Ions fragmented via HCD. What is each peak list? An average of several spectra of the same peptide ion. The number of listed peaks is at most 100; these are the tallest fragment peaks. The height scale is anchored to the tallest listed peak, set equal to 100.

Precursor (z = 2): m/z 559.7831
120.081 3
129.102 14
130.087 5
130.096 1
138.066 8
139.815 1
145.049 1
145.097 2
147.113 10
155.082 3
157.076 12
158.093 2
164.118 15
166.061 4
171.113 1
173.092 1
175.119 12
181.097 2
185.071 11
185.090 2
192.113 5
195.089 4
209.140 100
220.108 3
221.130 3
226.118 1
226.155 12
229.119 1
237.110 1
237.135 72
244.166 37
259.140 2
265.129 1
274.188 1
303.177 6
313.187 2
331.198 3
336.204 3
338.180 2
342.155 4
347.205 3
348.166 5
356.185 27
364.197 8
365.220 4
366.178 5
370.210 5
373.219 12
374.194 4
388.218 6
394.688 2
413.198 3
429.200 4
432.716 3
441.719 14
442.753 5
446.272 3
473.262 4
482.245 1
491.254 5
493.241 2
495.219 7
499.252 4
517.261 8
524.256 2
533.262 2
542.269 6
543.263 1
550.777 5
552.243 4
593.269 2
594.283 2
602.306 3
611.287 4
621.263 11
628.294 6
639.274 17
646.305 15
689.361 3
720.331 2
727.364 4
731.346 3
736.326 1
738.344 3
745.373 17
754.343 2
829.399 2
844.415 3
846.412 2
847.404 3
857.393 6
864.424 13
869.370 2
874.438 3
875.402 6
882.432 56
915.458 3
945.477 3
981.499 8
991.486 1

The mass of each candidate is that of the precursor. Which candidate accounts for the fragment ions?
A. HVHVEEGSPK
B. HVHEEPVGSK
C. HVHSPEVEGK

A
Number of matched b and y ions: 19 for A, 8 for B and 9 for C.

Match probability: 0.99
Matched peaks: 209.140 a2, 237.135 b2, 882.432 y8, 244.166 y2, 356.185 b3-H2O, 745.373 y7, 646.305 y6, 441.719 y8++, 129.102 y1-H2O, 864.424 y8-H2O, 226.155 y2-H2O, 147.113 y1, 517.261 y5, 981.499 y9, 495.219 internal HVEE, 875.402 b8, 857.393 b8-H2O, 388.218 y4, 628.294 y6-H2O, 370.210 y4-H2O, 491.254 y9++, 130.087 y1-NH3, 366.178 b6++, 550.777 precursor-H2O++, 727.364 y7-H2O, 429.200 b8-H2O++, 374.194 b3, 499.252 y5-H2O, 473.262 b4, 331.198 y3, 602.306 b5, 336.204 internal VHV, 731.346 b6, 847.404 a8, 432.716 y8-H2O++, 394.688 b7++, 185.090 internal SP, 313.187 y3-H2O, 229.119 internal VE, 482.245 y9-H2O++